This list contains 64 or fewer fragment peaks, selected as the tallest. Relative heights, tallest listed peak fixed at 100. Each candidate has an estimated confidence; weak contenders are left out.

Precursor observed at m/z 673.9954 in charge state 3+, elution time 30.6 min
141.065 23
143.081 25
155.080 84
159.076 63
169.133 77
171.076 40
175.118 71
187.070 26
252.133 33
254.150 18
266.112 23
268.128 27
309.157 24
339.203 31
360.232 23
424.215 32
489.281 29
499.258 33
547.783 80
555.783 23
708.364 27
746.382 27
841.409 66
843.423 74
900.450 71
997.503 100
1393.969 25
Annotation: int. P(ox)G-CO 143.081; int. PG 155.080; a2 159.076; int. P(ox)G 171.076; y1 175.118; b2 187.070; int. PGP 252.133; int. GP(ox)P 268.128; y3 360.232; y4 489.281; y10++ 499.258; y11++ 555.783; y7 746.382; y8 843.423; y9 900.450; y10 997.503
Assignment: GEP(ox)GP(ox)VGVQGP(ox)PGPAGEEGKR, probability 0.30
Observed mass: 2018.964 Da

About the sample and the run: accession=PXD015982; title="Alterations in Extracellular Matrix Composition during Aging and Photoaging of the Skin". Organism: Homo sapiens. Conditions of this sample: material: skin, inner arm (sun-protected); extract: insoluble ECM fraction (CNBr digest). Digestion was done with trypsin. MS/MS acquired on LTQ Orbitrap Velos.